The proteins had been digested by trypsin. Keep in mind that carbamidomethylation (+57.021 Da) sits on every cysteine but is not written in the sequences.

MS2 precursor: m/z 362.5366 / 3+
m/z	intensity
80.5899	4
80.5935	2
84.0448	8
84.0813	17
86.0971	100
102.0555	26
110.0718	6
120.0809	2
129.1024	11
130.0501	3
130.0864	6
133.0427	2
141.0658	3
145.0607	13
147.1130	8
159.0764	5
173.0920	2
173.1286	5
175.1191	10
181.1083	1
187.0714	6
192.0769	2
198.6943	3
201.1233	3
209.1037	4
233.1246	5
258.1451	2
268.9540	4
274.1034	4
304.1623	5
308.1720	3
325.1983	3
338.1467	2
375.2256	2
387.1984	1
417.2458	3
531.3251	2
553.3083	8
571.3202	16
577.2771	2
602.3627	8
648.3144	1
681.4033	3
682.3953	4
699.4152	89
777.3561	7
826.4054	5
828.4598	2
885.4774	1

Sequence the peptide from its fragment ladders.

Charge 3+ and m/z 362.5366 put the neutral mass of the precursor at 1084.588 Da.

y series (read from the C-terminus; start 19.018, water plus a proton):
y1 147.1130: +128.0952 = K
y3 375.2256: +228.1126 = possibly D + L/I, or E + V, or M + P
y4 531.3251: +156.0995 = R
y5 602.3627: +71.0376 = A
y6 699.4152: +97.0525 = P
y7 828.4598: +129.0446 = E
y8 885.4774: +57.0176 = G
Subtracting the last y ion from MH+: 200.12 = possibly L/I + S, or T + V

In the b series, reading runs from the N-terminus and begins at a proton (1.007):
b2 201.1233: +200.1160 = possibly L/I + S, or T + V
b3 258.1451: +57.0218 = G

These steps get as far as (200.1160 Da)GEPAR(228.1126 Da)K, leaving the gaps open.

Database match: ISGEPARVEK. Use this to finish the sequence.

IS accounts for the 200.1160 gap (calc. 200.116).
VE accounts for the 228.1126 gap (calc. 228.111).
The whole peptide comes to 1084.588 Da, against 1084.588 measured.

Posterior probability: 0.99
Labelled peaks: 84.04 [imm(E-H2O)], 84.08 [imm(K-NH3)], 86.10 [imm(L/I)], 102.06 [imm(E)], 129.10 [y1-H2O], 130.09 [y1-NH3], 145.06 [internal-SG], 147.11 [y1], 159.08 [internal-GE-CO], 173.13 [a2], 187.07 [internal-GE], 201.12 [b2], 258.15 [b3], 274.10 [internal-SGE], 325.20 [internal-PAR], 375.23 [y3], 531.33 [y4], 553.31 [internal-PARVE], 602.36 [y5], 681.40 [y6-H2O], 682.40 [y6-NH3], 699.42 [y6], 828.46 [y7], 885.48 [y8]